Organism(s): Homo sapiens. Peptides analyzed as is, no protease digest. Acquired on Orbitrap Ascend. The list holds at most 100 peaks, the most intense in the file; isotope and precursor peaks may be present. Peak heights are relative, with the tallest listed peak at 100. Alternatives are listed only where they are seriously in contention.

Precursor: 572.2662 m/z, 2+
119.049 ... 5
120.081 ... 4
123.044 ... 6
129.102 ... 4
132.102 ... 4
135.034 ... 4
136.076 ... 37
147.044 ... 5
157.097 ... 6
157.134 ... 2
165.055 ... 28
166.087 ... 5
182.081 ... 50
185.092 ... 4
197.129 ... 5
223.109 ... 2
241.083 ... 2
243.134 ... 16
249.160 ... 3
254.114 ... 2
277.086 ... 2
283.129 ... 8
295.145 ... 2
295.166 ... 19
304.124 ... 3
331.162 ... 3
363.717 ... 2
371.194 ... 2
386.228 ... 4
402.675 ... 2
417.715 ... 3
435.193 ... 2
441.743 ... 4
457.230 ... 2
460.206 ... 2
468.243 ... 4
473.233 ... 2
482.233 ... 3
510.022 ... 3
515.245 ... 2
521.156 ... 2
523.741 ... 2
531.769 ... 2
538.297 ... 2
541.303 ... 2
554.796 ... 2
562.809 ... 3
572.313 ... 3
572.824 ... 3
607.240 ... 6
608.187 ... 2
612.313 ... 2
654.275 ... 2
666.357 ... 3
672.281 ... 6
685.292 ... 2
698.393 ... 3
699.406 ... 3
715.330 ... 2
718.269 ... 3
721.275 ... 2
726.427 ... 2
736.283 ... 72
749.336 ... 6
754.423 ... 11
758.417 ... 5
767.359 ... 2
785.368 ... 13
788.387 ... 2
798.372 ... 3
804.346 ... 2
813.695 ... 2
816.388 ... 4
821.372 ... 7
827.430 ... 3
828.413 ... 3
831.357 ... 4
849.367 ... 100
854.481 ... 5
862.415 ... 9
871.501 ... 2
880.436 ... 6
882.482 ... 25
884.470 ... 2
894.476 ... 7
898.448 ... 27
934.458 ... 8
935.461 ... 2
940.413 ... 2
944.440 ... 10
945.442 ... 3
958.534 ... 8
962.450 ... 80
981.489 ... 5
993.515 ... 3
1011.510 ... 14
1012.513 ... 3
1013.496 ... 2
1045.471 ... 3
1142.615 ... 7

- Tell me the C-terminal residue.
  Residue: tyrosine (Y).

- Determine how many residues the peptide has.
  9 residues long.

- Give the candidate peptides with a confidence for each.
  KSDEM(+15.99)ELLY (near certain)

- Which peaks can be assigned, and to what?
  136.076 [immonium Y], 182.081 [y1+], 243.134 [internal-EL], 277.086 [internal-EM(+15.99)], 295.166 [y2+], 304.124 [b5++], 331.162 [b3+], 460.206 [b4+], 521.156 [internal-DEM(+15.99)E], 607.240 [b5+], 672.281 [b6-CH4SO+], 718.269 [b6-H2O+], 736.283 [b6+], 785.368 [b7-CH4SO+], 821.372 [a7+], 831.357 [b7-H2O+], 849.367 [b7+], 898.448 [b8-CH4SO+], 934.458 [a8+], 935.461 [a8+ iso1], 944.440 [b8-H2O+], 945.442 [b8-H2O+ iso1], 962.450 [b8+]

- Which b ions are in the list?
  b3, b4, b5, b6, b7 and b8.